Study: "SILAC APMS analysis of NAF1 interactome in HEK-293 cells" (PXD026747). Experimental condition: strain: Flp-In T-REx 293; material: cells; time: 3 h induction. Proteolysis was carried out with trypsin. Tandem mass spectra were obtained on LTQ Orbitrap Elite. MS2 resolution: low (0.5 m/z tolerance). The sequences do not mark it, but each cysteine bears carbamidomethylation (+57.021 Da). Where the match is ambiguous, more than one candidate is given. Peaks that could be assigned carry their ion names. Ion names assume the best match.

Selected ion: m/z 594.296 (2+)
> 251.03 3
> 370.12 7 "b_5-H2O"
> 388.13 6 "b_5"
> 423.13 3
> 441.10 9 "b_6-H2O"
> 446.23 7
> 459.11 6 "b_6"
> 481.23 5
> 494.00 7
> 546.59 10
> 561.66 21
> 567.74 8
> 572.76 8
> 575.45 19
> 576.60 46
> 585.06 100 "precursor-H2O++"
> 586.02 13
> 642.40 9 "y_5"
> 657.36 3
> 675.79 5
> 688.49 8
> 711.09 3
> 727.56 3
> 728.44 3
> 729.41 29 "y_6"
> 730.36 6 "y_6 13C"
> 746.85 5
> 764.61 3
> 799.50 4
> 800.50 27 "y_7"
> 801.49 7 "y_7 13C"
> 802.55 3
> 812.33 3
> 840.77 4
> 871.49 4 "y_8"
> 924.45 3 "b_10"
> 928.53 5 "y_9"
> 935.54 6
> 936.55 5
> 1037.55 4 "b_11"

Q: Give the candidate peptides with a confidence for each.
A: GSDGAASSYQLK[+4.0251]
Match probability: 0.99
Next best: n/a

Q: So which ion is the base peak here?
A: Peak m/z 585.06 -> precursor-H2O++: the whole peptide after loss of water.

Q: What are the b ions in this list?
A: b5, b6, b10 and b11.

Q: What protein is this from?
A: Dynactin subunit 1 (DCTN1, Q14203), residues 350 to 361.

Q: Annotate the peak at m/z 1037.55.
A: m/z 1037.55 is due to b_11, that is, the first 11 residues (GSDGAASSYQL), charge 1+.